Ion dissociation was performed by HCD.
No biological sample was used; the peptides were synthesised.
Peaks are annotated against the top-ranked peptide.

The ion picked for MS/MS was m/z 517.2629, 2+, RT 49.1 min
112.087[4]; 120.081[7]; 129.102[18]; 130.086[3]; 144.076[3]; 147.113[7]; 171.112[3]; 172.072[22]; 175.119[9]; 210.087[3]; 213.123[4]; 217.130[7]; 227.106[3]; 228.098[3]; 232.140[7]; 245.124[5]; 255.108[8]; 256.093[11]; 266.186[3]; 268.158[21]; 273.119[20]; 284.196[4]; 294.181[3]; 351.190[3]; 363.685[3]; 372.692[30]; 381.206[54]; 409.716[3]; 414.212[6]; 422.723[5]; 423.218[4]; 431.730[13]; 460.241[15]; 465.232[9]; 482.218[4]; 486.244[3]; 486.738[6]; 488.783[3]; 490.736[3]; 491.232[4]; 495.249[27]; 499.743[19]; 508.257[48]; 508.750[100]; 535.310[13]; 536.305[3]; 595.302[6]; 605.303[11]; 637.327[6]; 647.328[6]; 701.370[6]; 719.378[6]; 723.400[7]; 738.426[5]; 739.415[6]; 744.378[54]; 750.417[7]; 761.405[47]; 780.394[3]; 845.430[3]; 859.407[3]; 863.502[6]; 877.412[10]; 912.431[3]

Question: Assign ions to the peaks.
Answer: 175.119 (y1 +R), 232.140 (y2 +G), 535.310 (y4 +FR), 268.158 (y4^2), 761.405 (y6 +PE), 381.206 (y6^2), 431.730 (y7^2 +T), 460.241 (y8^2 +G), 172.072 (b2 +NG), 273.119 (b3 +T), 859.407 (b8), 647.328 (y5-NH3), 744.378 (y6-NH3), 372.692 (y6-NH3^2), 845.430 (y7-NH3), 422.723 (y7-H2O^2), 423.218 (y7-NH3^2), 255.108 (b3-H2O), 256.093 (b3-NH3), 144.076 (a2), 245.124 (a3), 508.257 (p-H2O^2), 508.750 (p-NH3^2), 112.087 (Imm-R-NH3), 120.081 (Imm-F)

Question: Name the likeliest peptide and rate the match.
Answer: NGTPEFRGR (confidence 99%)